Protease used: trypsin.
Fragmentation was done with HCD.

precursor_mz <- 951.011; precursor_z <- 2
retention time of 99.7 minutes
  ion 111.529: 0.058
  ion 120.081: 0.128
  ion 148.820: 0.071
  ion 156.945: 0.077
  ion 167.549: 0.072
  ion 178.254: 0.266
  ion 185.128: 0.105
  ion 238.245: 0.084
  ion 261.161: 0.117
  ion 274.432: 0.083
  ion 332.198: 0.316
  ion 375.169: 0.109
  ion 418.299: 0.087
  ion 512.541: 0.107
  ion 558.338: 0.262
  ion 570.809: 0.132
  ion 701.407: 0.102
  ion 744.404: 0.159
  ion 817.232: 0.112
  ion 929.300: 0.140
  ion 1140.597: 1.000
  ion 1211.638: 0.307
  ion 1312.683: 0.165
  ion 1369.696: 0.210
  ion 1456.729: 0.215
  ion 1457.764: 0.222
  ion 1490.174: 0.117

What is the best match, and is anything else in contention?
AIFLSGTAPEAVADAALQR
Probability correct: 0.99

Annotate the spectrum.
558.338 (y5); 744.404 (y7); 1140.597 (y11); 570.809 (y11^2); 1211.638 (y12); 1312.683 (y13); 1369.696 (y14); 1456.729 (y15); 185.128 (b2); 332.198 (b3); 261.161 (internal IF); 120.081 (immonium F)

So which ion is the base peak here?
The peak at m/z 1140.597 is y11: the last 11 residues (PEAVADAALQR), charge 1+.

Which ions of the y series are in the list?
y5, y7, y11, y12, y13, y14 and y15.

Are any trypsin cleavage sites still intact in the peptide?
None present.